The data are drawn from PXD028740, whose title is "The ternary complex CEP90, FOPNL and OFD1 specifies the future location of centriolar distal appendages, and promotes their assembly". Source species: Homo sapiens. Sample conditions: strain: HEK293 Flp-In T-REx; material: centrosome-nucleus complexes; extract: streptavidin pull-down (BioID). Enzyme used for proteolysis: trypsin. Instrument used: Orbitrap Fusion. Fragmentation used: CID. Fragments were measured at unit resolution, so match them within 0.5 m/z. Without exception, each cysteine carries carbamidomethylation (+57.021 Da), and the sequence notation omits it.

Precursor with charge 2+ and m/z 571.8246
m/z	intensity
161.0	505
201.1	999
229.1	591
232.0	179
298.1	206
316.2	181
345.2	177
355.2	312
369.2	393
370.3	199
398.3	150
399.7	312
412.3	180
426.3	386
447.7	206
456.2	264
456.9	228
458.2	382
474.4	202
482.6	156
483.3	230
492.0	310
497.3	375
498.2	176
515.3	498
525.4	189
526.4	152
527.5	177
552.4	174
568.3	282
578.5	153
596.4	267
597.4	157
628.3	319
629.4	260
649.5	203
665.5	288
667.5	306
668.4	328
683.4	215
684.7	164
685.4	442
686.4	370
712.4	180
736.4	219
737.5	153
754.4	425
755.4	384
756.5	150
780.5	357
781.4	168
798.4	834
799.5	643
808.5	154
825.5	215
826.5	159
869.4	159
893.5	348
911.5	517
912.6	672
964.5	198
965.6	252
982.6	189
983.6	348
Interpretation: DLSAAGIGLLAAA
Assignment confidence: very strong
Mods: none
Monoisotopic mass: 1141.6343 Da
Error: +0.3 ppm
Backbone bonds with an ion: 8 of 12
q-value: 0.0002
Species: Homo sapiens
Observed mass: 1141.635 Da
Order taken from the database: D1-L2, G8-L9
Identified fragments: 161.0 y2; 201.1 a2; 229.1 b2; 232.0 y3; 298.1 b3-H2O; 316.2 b3; 345.2 y4; 369.2 b4-H2O; 458.2 y5 or b5; 515.3 y6; 628.3 y7; 685.4 y8; 798.4 b9; 893.5 b10-H2O; 911.5 b10; 964.5 b11-H2O; 982.6 b11